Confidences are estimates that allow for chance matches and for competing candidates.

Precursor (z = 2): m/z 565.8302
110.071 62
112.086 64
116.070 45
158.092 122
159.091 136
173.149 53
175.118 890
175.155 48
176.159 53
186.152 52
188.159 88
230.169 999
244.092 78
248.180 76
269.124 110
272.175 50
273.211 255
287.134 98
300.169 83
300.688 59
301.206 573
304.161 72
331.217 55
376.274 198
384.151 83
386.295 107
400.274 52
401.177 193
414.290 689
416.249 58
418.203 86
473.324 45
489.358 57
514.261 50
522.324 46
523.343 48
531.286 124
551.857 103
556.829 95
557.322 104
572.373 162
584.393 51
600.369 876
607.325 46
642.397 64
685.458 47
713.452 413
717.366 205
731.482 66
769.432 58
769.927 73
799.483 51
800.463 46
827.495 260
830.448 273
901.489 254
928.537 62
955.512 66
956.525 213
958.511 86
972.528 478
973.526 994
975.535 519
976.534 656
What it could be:
  (tmt)-ALWLNER (99%)
Modified residues: a TMT 6/10/11-plex tag on the N-terminus | Mass error: +1.0 ppm | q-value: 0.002 | Precursor neutral mass: 1129.646 Da | Peptide ends: one end was not made by the enzyme | Order not shown by the fragments: none
Assigned peaks: [(230.169, "intact tag"), (175.118, "y1"), (600.369, "b3"), (414.290, "b2"), (301.206, "b1"), (713.452, "b4"), (830.448, "y6"), (827.495, "b5"), (273.211, "a1"), (717.366, "y5"), (401.177, "y3-17"), (572.373, "a3"), (159.091, "imm(W)"), (531.286, "y4"), (158.092, "y1-17"), (386.295, "a2"), (287.134, "y2-17"), (418.203, "y3"), (300.169, "int(LW)"), (244.092, "int(NE)"), (304.161, "y2"), (112.086, "imm(R-17)"), (272.175, "int(LW-28)"), (514.261, "y4-17"), (685.458, "a4")]

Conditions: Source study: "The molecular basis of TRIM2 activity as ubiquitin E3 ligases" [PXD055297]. Species in the dataset: Homo sapiens and Mus musculus. The sample: method: TMT isobaric labelling, high pH reversed-phase fractionation, nanoLC-MS/MS DDA; fraction: fraction 3. Cleaved with trypsin. These are HCD spectra.